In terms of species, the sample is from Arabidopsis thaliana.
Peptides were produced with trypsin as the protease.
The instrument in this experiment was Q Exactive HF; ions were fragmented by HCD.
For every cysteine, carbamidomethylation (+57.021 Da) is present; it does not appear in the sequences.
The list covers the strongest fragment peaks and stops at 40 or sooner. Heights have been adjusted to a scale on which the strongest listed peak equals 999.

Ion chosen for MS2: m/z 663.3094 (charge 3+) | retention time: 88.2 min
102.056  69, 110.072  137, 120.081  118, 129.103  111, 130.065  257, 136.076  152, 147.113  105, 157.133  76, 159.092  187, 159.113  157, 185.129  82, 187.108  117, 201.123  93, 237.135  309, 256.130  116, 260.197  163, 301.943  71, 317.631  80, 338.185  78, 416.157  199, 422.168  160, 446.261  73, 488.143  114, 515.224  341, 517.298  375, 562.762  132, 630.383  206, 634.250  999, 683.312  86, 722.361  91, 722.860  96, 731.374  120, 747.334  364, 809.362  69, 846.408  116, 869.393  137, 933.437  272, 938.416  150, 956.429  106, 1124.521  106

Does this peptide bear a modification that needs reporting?
No.

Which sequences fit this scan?
DYHVPAWSVSVLPDCDK
Match confidence: 0.99

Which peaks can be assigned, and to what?
634.25 y5, 747.33 y6, 515.22 b4, 237.14 int HV, 933.44 y8, 416.16 b3, 159.09 immonium W, 422.17 y3, 159.11 int SV-CO, 136.08 immonium Y, 938.42 b8-H2O, 869.39 b7, 110.07 immonium H, 562.76 b10-H2O²⁺, 187.11 int SV, 846.41 y7, 488.14 int PDCD, 129.10 y1-H2O, 956.43 b8, 1124.52 b10-H2O, 147.11 y1, 683.31 b6, 317.63 y5²⁺

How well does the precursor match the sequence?
The mass error is -4.1 ppm, as the calculated m/z is 663.3121.

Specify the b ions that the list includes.
b3, b4, b6, b7 and b8.

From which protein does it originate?
Beta-galactosidase 7 (BGAL7, Q9SCV5), residues 393 to 409; the same sequence is also encoded elsewhere (other genes: 2).

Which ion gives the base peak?
The peak at m/z 634.250 is the ion y5, which here means the last 5 residues (PDCDK), charge 1+.